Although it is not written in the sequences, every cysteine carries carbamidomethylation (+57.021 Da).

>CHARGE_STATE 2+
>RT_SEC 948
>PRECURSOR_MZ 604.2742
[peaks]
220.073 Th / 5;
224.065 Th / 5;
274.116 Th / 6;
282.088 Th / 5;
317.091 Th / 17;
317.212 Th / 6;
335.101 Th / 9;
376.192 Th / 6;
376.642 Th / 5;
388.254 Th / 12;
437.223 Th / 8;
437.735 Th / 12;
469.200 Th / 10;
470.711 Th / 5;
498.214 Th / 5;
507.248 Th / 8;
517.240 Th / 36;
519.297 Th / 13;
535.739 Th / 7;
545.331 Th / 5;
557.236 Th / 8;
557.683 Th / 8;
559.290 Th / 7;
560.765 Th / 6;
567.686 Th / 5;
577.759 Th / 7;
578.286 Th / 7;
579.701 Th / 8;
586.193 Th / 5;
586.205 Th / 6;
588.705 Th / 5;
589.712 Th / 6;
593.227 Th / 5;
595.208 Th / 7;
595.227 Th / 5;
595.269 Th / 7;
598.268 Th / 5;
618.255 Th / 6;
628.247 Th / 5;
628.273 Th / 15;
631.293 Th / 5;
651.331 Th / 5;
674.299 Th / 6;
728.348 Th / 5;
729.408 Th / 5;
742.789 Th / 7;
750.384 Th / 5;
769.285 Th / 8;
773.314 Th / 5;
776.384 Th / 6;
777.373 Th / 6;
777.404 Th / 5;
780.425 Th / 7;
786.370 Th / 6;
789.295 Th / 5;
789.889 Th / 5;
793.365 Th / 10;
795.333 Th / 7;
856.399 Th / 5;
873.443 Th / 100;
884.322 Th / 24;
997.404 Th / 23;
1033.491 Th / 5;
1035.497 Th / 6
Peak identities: 317.21 (y3 +AVK) | 388.25 (y4 +A) | 519.30 (y5 +M) | 776.38 (y7 +QE) | 873.44 (y8 +P) | 437.22 (y8 2+) | 1033.49 (y9 +C) | 517.24 (y9 2+) | 560.77 (y10 2+ +S) | 335.10 (b3 +SSC) | 317.09 (b3-H2O) | 595.27 (p-H2O 2+) | 557.24 (internal PQEMA) | 628.27 (internal PQEMAA)
Best match: SSCPQEMAAVK
Estimated probability: 99%
Mods: only the fixed ones
Intensity explained: 42%
Bonds covered: 7 of 10
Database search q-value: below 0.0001
Species: Homo sapiens
Observed mass: 1206.534 Da
Peptide ends: one end was not made by the enzyme

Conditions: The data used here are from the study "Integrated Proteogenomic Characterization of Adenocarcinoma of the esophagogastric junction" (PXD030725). The biological source of the sample is Homo sapiens. Proteins were subjected to digestion with trypsin. The instrument was autoflex.